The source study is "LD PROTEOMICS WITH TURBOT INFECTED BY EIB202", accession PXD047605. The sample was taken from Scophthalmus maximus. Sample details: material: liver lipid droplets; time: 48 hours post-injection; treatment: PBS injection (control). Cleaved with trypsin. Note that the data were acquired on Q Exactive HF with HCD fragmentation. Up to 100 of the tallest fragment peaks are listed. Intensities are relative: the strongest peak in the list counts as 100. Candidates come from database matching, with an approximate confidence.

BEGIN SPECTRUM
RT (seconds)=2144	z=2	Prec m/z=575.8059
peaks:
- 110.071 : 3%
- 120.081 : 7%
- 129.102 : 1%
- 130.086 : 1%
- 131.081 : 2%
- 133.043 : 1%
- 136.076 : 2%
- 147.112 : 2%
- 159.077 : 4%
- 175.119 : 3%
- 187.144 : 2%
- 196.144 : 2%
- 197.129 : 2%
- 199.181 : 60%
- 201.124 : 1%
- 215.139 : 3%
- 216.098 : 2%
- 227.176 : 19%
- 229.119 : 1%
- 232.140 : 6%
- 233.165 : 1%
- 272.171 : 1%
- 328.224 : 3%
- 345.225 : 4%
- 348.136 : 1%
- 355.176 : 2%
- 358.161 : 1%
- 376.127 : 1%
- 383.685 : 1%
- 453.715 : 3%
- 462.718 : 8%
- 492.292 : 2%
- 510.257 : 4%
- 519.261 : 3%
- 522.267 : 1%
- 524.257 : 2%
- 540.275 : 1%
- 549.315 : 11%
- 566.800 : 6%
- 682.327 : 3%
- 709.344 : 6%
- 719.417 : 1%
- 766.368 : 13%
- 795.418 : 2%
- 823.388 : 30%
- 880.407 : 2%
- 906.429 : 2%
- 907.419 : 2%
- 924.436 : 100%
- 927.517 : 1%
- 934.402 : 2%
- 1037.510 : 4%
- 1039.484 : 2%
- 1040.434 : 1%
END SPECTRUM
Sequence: LITGGC[+57.0215]GFLGR - 99%
Modified residues: carbamidomethylation on C6
Elemental formula: C50H83N15O14S
Mass error: +0.7 ppm
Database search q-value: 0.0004
Measured neutral mass: 1149.597 Da
Cleavage: one end was not made by the enzyme
Residues the ladder does not order: none
Ion assignments: y9 = 924.436, a2 = 199.181, y8 = 823.388, b2 = 227.176, y7 = 766.368, y5 = 549.315, y9^2+ = 462.718, immonium F = 120.081, y6 = 709.344, y2 = 232.140, precursor-H2O^2+ = 566.800, int. TG = 159.077, y10 = 1037.510, y10-H2O^2+ = 510.257, y3 = 345.225, y9-H2O^2+ = 453.715, y10^2+ = 519.261, y1 = 175.119, int. IT = 215.139, b3 = 328.224, y9-H2O = 906.429, int. TGG = 216.098, y4 = 492.292, int. IT-H2O = 197.129, y6^2+ = 355.176, int. IT-CO = 187.144, int. TG-CO = 131.081, int. TGGC[+57.0215] = 376.127, y7^2+ = 383.685, immonium C(cam) = 133.043